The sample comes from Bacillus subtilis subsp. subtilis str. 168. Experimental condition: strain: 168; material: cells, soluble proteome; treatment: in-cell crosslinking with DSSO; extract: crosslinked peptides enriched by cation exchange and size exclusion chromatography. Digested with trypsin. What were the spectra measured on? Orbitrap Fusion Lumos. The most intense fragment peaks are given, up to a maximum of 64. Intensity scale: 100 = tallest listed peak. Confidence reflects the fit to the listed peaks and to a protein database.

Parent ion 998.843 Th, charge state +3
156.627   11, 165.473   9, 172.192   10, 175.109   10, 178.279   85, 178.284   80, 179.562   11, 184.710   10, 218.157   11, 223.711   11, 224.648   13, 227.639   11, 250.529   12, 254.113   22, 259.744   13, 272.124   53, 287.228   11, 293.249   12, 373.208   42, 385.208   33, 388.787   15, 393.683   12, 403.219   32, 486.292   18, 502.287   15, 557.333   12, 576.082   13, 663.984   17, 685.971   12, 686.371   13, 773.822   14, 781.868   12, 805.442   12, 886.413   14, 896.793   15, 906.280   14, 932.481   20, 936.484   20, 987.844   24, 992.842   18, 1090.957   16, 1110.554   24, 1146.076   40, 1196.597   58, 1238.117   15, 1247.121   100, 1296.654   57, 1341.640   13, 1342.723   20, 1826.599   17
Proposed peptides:
- STTIVTTAEEVQTYQTLNDIKGDLPEK | 0.90
Modified residues: none
Molecular formula: C129H212N32O49
Explained intensity: 47%
Protein: Transcriptional regulatory protein NatR (natR, P70955)
Residues: 154-180
Taxon: Bacillus subtilis
Measured neutral mass: 2993.507 Da
Assigned peaks: 272.124 -> b3-H2O | 373.208 -> y3 | 385.208 -> b4-H2O | 403.219 -> b4 | 486.292 -> y4 | 502.287 -> b5 | 686.371 -> b7-H2O | 992.842 -> precursor-H2O^3+ | 1110.554 -> y19^2+ | 1146.076 -> y20^2+ | 1196.597 -> y21^2+ | 1238.117 -> y22-H2O^2+ | 1247.121 -> y22^2+ | 1296.654 -> y23^2+ | 1342.723 -> y12